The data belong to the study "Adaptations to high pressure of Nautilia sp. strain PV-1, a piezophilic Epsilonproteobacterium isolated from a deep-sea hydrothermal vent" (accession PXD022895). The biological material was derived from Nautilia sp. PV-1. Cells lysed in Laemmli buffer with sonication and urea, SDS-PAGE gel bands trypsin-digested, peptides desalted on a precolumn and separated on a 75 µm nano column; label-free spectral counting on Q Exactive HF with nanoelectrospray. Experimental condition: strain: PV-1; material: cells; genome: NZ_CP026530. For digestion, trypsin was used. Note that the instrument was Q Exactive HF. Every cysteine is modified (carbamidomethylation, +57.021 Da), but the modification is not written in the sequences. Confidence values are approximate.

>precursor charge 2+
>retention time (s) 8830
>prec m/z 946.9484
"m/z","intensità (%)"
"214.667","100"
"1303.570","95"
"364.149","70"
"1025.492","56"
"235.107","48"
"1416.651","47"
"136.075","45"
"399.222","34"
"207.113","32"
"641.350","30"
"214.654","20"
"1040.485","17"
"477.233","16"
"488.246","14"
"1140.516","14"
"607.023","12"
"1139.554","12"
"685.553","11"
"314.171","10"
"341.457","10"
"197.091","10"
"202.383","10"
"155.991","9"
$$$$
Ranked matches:
- YAELIYN[+0.9840]GFWFSPER (confidence 0.99)
Mods: deamidation on N7 | Chemical formula: C92H121N19O25 | Calculated monoisotopic mass: 1891.8781 Da | Precursor mass error: +2.2 ppm | Explained intensity: 54% | Backbone bonds with an ion: 6 of 14 | Order taken from the database: Y1-A2, N7-F11, S12-R15
Interpreted peaks:
mz,ion
136.075,immonium Y
207.113,a2
235.107,b2
314.171,internal AEL
364.149,b3
477.233,b4
488.246,y4
1140.516,y9
1303.570,y10
1416.651,y11